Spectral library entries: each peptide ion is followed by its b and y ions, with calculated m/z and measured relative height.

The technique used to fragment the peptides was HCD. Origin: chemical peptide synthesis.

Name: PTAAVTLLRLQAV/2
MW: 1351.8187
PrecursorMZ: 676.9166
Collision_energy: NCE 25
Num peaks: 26
118.086 20 y1
189.123 110 y2
199.108 370 b2
270.145 290 b3
317.182 110 y3
341.182 809 b4
430.266 110 y4
440.250 679 b5
462.287 50 b9 2+
518.829 70 b10 2+
541.298 180 b6
582.859 859 b11 2+
586.367 370 y5
618.377 759 b12 2+
654.382 160 b7
699.451 480 y6
767.466 100 b8
812.535 280 y7
913.583 999 y8
923.567 160 b9
1012.651 390 y9
1036.651 140 b10
1083.688 210 y10
1154.726 320 y11
1164.710 60 b11
1255.773 90 y12

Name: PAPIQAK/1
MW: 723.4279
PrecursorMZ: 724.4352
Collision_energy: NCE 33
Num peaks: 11
147.113 40 y1
169.097 170 b2
218.150 40 y2
266.150 150 b3
346.208 280 y3
379.234 140 b4
459.293 70 y4
507.293 160 b5
556.345 999 y5
578.330 140 b6
627.382 150 y6

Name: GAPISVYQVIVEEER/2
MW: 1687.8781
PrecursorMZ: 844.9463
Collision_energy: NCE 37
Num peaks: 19
129.066 30 b2
175.119 280 y1
226.119 410 b3
304.162 290 y2
339.203 40 b4
426.235 40 b5
433.204 190 y3
525.303 20 b6
562.247 150 y4
661.315 230 y5
688.366 30 b7
774.399 390 y6
873.468 350 y7
1001.526 420 y8
1164.589 999 y9
1263.658 310 y10
1350.690 809 y11
1463.774 110 y12
1560.827 30 y13

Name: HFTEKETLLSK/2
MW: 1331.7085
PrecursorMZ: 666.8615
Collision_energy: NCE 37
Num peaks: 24
147.113 270 y1
234.145 599 y2
285.135 999 b2
347.229 190 y3
386.182 80 b3
386.685 40 b6 2+
437.209 50 b7 2+
460.313 80 y4
493.751 40 b8 2+
515.225 130 b4
524.798 20 y9 2+
561.361 100 y5
598.332 30 y10 2+
643.320 60 b5
690.403 80 y6
772.362 50 b6
818.498 70 y7
873.410 60 b7
947.541 50 y8
986.494 80 b8
1048.589 200 y9
1099.578 40 b9
1186.610 10 b10
1195.657 110 y10

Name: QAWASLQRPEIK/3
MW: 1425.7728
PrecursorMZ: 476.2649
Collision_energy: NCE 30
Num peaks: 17
147.113 333 y1
200.103 91 b2
260.197 394 y2
385.730 50 y6 2+
386.182 20 b3
442.272 111 y7 2+
485.788 656 y8 2+
486.292 313 y4
521.306 999 y9 2+
614.346 474 y10 2+
640.841 50 b11 2+
642.393 81 y5
649.864 101 y11 2+
770.452 161 y6
883.536 71 y7
970.568 161 y8
1041.605 91 y9

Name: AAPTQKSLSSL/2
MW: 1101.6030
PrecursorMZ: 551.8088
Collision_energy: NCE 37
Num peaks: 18
132.102 659 y1
143.081 450 b2
219.134 999 y2
240.134 310 b3
299.171 30 b6 2+
306.166 230 y3
341.182 50 b4
432.245 30 y8 2+
469.241 40 b5
480.772 729 y9 2+
506.282 170 y5
634.377 589 y6
684.367 50 b7
762.436 529 y7
797.452 40 b8
863.483 979 y8
884.484 60 b9
960.536 230 y9

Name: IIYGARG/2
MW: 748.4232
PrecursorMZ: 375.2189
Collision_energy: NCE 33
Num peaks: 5
227.175 50 b2
303.178 10 y3
360.199 150 y4
523.262 999 y5
636.346 180 y6